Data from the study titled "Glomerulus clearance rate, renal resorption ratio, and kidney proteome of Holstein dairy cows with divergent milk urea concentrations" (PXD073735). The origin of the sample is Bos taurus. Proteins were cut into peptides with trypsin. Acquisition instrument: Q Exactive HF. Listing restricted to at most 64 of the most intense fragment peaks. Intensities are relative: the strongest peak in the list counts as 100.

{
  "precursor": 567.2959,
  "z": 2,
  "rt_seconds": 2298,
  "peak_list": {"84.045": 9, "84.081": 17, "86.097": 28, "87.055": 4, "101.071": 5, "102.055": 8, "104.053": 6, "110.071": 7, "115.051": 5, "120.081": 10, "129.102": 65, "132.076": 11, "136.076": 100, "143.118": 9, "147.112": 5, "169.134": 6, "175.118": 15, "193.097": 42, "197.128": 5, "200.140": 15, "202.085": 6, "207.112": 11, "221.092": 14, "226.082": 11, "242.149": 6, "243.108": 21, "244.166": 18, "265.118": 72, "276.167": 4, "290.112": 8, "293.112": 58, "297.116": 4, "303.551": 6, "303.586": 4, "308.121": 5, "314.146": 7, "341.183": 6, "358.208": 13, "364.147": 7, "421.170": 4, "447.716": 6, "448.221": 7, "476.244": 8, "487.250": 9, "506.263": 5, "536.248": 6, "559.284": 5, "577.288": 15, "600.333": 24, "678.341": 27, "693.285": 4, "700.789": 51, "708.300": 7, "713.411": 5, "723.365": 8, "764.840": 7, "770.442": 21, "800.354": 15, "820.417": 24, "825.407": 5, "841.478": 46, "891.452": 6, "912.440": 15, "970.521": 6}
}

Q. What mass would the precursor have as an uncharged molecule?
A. 1132.577 Da; that is (m/z − 1.00728) times 2.

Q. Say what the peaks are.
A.
147.112 y1
244.166 y2
358.208 y3
487.250 y4
600.333 y5
713.411 y6
770.442 y7
841.478 y8
970.521 y9
293.112 b2
364.147 b3
421.170 b4
129.102 y1-H2O
341.183 y3-NH3
265.118 a2
242.149 int AGI
84.045 imm. E-H2O
84.081 imm. K-NH3
86.097 imm. L/I
87.055 imm. N
102.055 imm. E
136.076 imm. Y

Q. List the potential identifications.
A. YEAGILENPK
ID confidence: 99%

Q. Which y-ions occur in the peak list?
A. y1, y2, y3, y4, y5, y6, y7, y8 and y9.

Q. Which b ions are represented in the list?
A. b2, b3 and b4.